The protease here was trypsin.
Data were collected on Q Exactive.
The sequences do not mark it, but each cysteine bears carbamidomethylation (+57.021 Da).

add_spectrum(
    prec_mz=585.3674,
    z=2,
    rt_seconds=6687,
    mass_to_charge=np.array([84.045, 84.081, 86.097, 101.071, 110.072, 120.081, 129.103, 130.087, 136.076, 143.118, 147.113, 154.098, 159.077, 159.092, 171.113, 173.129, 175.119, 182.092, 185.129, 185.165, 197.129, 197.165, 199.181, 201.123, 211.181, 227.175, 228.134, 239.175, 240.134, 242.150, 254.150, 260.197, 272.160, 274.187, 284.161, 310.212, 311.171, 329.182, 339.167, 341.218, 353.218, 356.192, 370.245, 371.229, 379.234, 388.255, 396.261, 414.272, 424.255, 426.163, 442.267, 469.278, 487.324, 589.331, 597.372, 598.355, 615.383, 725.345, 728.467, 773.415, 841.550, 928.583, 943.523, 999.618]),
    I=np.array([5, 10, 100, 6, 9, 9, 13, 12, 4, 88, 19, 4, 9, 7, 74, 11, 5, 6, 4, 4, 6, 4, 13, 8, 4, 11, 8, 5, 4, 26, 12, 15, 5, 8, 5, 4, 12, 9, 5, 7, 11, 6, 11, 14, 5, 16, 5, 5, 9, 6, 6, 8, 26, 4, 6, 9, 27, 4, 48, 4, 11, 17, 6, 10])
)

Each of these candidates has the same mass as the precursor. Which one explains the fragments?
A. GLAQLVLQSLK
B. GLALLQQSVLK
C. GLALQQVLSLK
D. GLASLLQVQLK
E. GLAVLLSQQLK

The peptide is GLASLLQVQLK (D).

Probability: 0.99
Fragment annotation: imm. Q-NH3 at 84.045 | imm. K-NH3 at 84.081 | imm. L/I at 86.097 | imm. Q at 101.071 | y1-H2O at 129.103 | y1-NH3 at 130.087 | a2 at 143.118 | y1 at 147.113 | int. AS at 159.077 | b2 at 171.113 | int. SL-CO at 173.129 | int. LA at 185.129 | int. LL-CO at 199.181 | int. SL at 201.123 | int. LL at 227.175 | int. QV at 228.134 | b3 at 242.150 | int. LAS-H2O at 254.150 | y2 at 260.197 | int. LAS at 272.160 | b4-H2O at 311.171 | b4 at 329.182 | int. LQV at 341.218 | int. QVQ at 356.192 | y3-H2O at 370.245 | y3-NH3 at 371.229 | y3 at 388.255 | a5 at 414.272 | b5-H2O at 424.255 | b5 at 442.267 | int. LQVQ at 469.278 | y4 at 487.324 | y5-NH3 at 598.355 | y5 at 615.383 | y6 at 728.467 | y7 at 841.550 | y8 at 928.583 | y9 at 999.618